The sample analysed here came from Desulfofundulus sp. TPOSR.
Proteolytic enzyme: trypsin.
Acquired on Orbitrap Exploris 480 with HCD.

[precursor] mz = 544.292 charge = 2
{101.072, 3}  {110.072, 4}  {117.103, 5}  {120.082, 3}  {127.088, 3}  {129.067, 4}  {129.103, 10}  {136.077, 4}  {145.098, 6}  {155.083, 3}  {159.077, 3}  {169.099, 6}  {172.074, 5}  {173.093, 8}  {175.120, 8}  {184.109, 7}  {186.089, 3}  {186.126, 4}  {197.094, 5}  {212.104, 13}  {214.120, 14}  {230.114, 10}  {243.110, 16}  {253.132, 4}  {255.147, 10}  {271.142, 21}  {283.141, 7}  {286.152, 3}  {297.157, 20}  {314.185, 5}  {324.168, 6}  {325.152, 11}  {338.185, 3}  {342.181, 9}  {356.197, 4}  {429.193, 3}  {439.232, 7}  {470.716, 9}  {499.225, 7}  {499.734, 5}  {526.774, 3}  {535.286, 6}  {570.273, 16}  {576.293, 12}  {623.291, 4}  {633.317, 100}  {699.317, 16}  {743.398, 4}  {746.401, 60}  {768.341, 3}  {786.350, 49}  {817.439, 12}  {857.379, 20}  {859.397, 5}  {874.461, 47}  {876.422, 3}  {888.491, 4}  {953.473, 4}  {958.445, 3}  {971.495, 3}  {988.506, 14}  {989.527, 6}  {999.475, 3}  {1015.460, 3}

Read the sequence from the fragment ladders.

Converting the precursor at m/z 544.292 (2+) to neutral mass gives 1086.569 Da.

The y series is read from the C-terminus and starts from water plus a proton (19.018):
y1 175.120: +156.102 = R
y(n) 576.293: +401.173 = an unresolved gap
y(n) 633.317: +57.024 = G
y(n) 746.401: +113.084 = L/I
y(n) 817.439: +71.038 = A
y(n) 874.461: +57.022 = G
y(n) 988.506: +114.045 = N
Between the last y ion and the whole peptide (MH+): 99.07 = V

b ions read from the N-terminal end; the starting point is a proton (1.007):
b2 214.120: +213.113 = possibly G + R, or N + V
b3 271.142: +57.022 = G
b4 342.181: +71.039 = A

So far the sequence reads VNGALG{401.173}R, with masses in place of the unread parts. Mass does not tell L from I, so L stands for either.

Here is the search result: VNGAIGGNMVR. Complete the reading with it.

401.173: GNMV, 401.173 by calculation
The whole peptide comes to 1086.560 Da, against 1086.569 measured.

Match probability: 99%
What each peak is:
y1	175.120
y5	576.293
y6	633.317
y7	746.401
y8	817.439
y9	874.461
y10	988.506
b2	214.120
b3	271.142
b4	342.181
b2-NH3	197.094
b3-H2O	253.132
b4-H2O	324.168
b4-NH3	325.152
a2	186.126
a4	314.185
p-H2O++	535.286
GA-CO internal	101.072
GA internal	129.067
NG internal	172.074
NGA internal	243.110
NGAI internal	356.197